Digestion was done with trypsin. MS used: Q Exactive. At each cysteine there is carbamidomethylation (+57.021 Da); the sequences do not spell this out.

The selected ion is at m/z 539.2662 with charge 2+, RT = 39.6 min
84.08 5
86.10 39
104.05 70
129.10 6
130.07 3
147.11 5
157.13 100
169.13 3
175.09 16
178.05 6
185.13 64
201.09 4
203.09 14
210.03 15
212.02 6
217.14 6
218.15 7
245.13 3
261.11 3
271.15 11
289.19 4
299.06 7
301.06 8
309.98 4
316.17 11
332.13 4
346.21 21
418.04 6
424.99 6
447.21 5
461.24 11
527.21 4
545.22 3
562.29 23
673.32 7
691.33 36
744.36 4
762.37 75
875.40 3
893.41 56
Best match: ALMAETDGAAK
Est. probability: 99%
Precursor mass error: +0.6 ppm; Explained intensity: 88%; Cleavages seen: 9 of 10
Fragment ions:
a2: 157.13
y8: 762.37
immonium M: 104.05
b2: 185.13
y9: 893.41
immonium L/I: 86.10
y7: 691.33
y6: 562.29
y4: 346.21
internal MA-CO: 175.09
internal MA: 203.09
y5: 461.24
b3: 316.17
y7-H2O: 673.32
y2: 218.15
internal LM-CO: 217.14
y1-H2O: 129.10
y1: 147.11
y9^2+: 447.21
immonium K-NH3: 84.08
y8-H2O: 744.36
internal MAE: 332.13
internal AE: 201.09
y3: 289.19
y9-H2O: 875.40
internal LM: 245.13